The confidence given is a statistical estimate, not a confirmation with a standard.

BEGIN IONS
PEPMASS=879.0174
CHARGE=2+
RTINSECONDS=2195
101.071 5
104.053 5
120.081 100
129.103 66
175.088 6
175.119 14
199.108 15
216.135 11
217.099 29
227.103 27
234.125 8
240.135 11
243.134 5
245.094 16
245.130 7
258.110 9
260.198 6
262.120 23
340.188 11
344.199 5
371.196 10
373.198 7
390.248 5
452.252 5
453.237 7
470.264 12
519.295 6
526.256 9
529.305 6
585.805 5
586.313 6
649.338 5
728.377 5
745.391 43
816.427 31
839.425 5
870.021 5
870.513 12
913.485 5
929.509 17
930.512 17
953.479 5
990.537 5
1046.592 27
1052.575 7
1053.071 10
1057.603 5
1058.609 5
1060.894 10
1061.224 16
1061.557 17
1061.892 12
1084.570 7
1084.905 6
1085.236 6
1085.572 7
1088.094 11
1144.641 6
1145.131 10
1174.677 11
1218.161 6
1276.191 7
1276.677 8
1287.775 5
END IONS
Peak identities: {"101.071": "a(1)", "129.103": "y(1)-H2O", "258.110": "b(2)", "260.198": "y(2)", "371.196": "b(3)", "452.252": "b(4)-H2O", "453.237": "b(4)-NH3", "470.264": "b(4)", "870.021": "prec-H2O^2+", "870.513": "prec-NH3^2+", "1046.592": "y(10)", "1174.677": "y(11)", "1287.775": "y(12)"}
Proposed peptide: QEIVIKPLGAYLGDLK [highly likely]
Calculated monoisotopic mass: 1756.0135 Da
Error: +3.9 ppm
Intensity explained: 22%
Bonds covered: 6 of 15
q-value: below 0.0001
Taxon: Nitratidesulfovibrio vulgaris
Residues the ladder does not order: Q1-E2, P7-D14, L15-K16

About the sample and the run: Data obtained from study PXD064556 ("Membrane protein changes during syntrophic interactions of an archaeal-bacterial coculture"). Species listed for the study: Nitratidesulfovibrio vulgaris str. Hildenborough and Methanococcus maripaludis S2. The enzyme used for digestion was trypsin. The spectra come from Orbitrap Exploris 480, and fragmentation was by HCD.